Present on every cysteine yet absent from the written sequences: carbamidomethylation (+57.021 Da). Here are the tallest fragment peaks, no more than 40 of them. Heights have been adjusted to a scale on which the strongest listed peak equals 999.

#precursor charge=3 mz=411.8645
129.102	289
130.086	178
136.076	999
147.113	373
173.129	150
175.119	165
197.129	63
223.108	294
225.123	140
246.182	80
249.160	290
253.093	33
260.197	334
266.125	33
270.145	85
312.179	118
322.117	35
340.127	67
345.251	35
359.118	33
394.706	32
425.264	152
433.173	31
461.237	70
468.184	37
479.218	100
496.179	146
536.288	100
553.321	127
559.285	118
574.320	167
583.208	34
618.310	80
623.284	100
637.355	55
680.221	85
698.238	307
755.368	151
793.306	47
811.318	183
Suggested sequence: YISDHQDDLK (prob. 0.90)
PTMs: none
Elemental formula: C53H80N14O20
Theoretical neutral mass: 1232.5673 Da
Precursor error: +3.5 ppm
Explained intensity: 54%
Cleavages seen: 4 of 9
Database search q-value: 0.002
Protein: Probable 28S rRNA (Cytosine-C(5))-methyltransferase (LOC113504472, A0A7E5WP81)
Protein positions: 115-124
Species: Trichoplusia ni
Neutral mass: 1232.572 Da
Peak assignments:
147.113,y1 +K
260.197,y2 +L
618.310,y5 +QDD
755.368,y6 +H
479.218,b4
129.102,y1-H2O
130.086,y1-NH3
249.160,a2
253.093,int DH
266.125,int HQ
322.117,int SDH-H2O
340.127,int SDH
359.118,int QDD
468.184,int SDHQ
496.179,int DHQD
136.076,immonium Y

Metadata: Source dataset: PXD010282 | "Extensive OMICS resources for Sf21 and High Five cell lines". Organisms in this study: Spodoptera frugiperda and Trichoplusia ni. Recorded for this sample: strain: High Five; material: cells; extract: tryptic peptides, high pH reversed-phase prefractionated; method: MaxQuant Andromeda peak list, HCD FTMS. The proteins had been digested by trypsin. The peak lists were processed by MaxQuant, which moves fragments of known charge to their 1+ m/z.